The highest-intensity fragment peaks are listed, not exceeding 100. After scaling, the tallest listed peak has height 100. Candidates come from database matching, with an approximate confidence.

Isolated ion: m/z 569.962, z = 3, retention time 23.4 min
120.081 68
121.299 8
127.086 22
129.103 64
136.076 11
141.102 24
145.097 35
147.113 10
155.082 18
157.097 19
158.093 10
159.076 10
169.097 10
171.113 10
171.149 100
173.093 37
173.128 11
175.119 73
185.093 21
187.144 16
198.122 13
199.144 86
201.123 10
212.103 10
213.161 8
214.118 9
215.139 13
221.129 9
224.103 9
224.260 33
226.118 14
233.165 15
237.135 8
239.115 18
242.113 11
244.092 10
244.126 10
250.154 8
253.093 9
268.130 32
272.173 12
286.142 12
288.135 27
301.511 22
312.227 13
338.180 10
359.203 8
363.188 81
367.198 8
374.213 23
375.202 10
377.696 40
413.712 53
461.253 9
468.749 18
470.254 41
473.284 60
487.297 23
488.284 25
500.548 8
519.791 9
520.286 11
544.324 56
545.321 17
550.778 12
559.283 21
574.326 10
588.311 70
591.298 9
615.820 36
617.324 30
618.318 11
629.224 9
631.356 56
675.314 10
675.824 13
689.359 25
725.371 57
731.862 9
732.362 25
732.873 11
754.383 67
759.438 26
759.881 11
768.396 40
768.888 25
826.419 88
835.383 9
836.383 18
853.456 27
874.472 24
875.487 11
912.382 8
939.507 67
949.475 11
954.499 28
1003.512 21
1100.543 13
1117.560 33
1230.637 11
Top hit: ATGTFLNEDK(cam)SPSRK
Chance of being right: 55%
Labelled peaks:
mz,ion
120.081,F immonium
129.103,y1-H2O
768.396,y13++
173.093,b2
615.820,y10++
145.097,a2
1117.560,y9
759.438,y6
689.359,y11++
874.472,y7
487.297,y4
559.283,y9++
1003.512,y8
155.082,b2-H2O
1100.543,y9-NH3
550.778,y9-NH3++
759.881,y13-NH3++
1230.637,y10
574.326,y5
147.113,y1
212.103,b3-H2O

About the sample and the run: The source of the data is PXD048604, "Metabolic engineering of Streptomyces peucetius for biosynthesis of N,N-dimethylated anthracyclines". The sample was taken from Streptomyces peucetius subsp. caesius. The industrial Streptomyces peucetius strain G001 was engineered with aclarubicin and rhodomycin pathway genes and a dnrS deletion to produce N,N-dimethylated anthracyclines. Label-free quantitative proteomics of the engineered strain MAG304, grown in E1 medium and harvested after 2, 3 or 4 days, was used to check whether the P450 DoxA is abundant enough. Proteolytic enzyme: trypsin. Setup: Q Exactive HF, HCD.